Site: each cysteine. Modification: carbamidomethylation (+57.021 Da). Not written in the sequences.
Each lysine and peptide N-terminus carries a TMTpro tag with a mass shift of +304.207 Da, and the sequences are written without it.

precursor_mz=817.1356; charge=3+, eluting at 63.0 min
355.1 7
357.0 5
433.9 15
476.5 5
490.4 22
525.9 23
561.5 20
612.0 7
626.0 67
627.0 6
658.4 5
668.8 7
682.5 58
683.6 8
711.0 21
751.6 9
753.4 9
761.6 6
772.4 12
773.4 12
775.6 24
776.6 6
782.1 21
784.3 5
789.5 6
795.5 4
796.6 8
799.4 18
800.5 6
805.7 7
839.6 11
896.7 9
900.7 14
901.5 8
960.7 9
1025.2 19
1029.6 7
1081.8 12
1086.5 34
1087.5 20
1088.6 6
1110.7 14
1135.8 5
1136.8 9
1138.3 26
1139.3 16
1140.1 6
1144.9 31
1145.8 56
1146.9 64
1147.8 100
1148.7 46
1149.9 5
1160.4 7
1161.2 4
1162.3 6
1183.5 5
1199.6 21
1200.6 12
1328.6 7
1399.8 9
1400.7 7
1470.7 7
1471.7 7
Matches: {"KEIAAELGEQNQELIR": "confident, 99%"}
PTMs: only the fixed ones; Chemical formula: C94[13C]14H183N25[15N]4O34; Matched intensity: 48%; Source protein: Nucleolar protein 9 (NOP9, Q86U38); Protein positions: 578-593; Taxon: Homo sapiens; Precursor neutral mass: 2448.385 Da
Ions assigned:
- 626.0: b6++
- 682.5: b7++
- 1086.5: y9
- 1138.3: b15++
- 775.6: b9++
- 525.9: b4++
- 490.4: b3++
- 1199.6: y10
- 711.0: b8++
- 561.5: b5++
- 1087.5: y9 isotope
- 1025.2: b13++
- 433.9: b2++
- 900.7: y7
- 772.4: y6
- 1200.6: y10 isotope
- 1081.8: b14++
- 839.6: b10++
- 896.7: b11++
- 960.7: b12++
- 1399.8: y12
- 901.5: y7 isotope
- 1328.6: y11
- 1029.6: y8
- 1470.7: y13
- 1471.7: y13 isotope
- 1400.7: y12 isotope
- 658.4: y5

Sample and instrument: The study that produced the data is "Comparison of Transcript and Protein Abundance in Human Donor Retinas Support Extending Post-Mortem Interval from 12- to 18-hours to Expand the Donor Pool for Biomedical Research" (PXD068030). The sample under study is from Homo sapiens. Sample conditions: material: retina (macular punch inferior to fovea); mixed in multiplex: post-mortem interval 12 h and 18 h, 7 donors; fraction: high pH fraction 23% acetonitrile. Digest: trypsin. Acquisition details: instrument Orbitrap Eclipse, fragmentation CID. Fragment masses are of low resolution, good to about 0.5 m/z.